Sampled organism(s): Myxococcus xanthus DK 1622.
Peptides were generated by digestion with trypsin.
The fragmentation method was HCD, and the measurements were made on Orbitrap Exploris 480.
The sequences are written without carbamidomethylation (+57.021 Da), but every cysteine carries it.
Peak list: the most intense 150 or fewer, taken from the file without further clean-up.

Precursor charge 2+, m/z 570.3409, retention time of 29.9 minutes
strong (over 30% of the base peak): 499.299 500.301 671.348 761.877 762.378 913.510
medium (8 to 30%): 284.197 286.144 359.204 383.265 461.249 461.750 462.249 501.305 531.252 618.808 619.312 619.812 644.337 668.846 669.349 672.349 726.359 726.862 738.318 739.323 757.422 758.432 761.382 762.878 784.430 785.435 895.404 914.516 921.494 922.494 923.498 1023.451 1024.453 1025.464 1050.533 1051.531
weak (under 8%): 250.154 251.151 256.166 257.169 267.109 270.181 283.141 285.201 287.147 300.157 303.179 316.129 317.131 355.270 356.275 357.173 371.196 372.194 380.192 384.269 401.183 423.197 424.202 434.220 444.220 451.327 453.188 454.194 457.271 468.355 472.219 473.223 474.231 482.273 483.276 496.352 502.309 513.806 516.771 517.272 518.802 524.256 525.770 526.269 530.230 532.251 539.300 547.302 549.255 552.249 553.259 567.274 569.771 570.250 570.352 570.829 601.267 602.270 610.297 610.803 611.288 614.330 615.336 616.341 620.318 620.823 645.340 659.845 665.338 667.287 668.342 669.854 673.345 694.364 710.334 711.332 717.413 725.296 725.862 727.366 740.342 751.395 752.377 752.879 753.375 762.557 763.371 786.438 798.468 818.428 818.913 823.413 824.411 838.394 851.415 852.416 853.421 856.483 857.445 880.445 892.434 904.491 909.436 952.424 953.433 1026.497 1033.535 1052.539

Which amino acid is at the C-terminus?
Residue: proline (P).

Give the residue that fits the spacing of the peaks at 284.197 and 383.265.
The two peaks differ by 99.068; this matches valine (V), residue mass 99.068.

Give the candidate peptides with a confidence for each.
LLGVLLGDSRP (confidence 99%)

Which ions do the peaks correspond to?
284.20 = b3 | 285.20 = b3 isotope | 355.27 = a4 | 356.28 = a4 isotope | 359.20 = y3 | 383.27 = b4 | 384.27 = b4 isotope | 468.36 = a5 | 496.35 = b5 | 513.81 = y10 2+ | 531.25 = y5 | 532.25 = y5 isotope | 644.34 = y6 | 645.34 = y6 isotope | 757.42 = y7 | 758.43 = y7 isotope | 856.48 = y8 | 913.51 = y9 | 914.52 = y9 isotope

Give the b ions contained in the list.
b3, b4 and b5.

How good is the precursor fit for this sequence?
Since the calculated m/z is 570.3428, the error works out to -3.3 ppm.

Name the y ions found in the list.
y3, y5, y6, y7, y8, y9 and y10.